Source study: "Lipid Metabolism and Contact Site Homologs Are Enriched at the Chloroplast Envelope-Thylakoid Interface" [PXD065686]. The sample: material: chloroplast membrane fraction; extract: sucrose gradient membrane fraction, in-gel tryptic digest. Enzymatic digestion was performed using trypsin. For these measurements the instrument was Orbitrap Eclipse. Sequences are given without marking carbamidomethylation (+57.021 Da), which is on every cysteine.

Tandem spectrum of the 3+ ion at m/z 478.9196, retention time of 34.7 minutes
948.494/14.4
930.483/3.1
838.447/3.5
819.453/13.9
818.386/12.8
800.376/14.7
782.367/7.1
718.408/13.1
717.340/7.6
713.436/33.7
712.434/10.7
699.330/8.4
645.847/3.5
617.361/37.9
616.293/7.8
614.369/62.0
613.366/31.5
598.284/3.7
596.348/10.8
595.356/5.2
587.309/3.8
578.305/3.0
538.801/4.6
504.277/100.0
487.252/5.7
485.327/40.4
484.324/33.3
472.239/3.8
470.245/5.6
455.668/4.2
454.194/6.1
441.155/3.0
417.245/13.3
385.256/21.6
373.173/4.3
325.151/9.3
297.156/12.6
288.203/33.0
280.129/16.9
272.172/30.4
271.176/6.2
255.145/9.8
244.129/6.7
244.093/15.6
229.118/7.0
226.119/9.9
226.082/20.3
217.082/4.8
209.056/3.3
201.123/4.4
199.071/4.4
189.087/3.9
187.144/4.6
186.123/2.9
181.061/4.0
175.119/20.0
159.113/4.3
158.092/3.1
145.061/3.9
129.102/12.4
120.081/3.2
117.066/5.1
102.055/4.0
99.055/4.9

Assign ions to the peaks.
175.119	y1
288.203	y2
417.245	y3
504.277	y4
617.361	y5
718.408	y6
819.453	y7
948.494	y8
538.801	y9++
645.847	y11++
145.061	b2
244.129	b3
487.252	b5
616.293	b6
717.340	b7
818.386	b8
158.092	y1-NH3
271.176	y2-NH3
930.483	y8-H2O
587.309	y10-H2O++
226.119	b3-H2O
598.284	b6-H2O
699.330	b7-H2O
800.376	b8-H2O
117.066	a2
189.087	int SE-CO
199.071	int SE-H2O
201.123	int LS
217.082	int SE
373.173	int DKE
472.239	int VDKE
102.055	E immonium

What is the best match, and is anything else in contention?
GSVDKETTLSELR
P(correct): 99%
Lower-ranked matches: none in contention
Probable co-eluting peptide: ENVEVIPR, charge 2, m/z 478.26; its peaks: b2 244.093, y2 272.172, y3 385.256, y4 484.324, y5 613.366, y6 712.434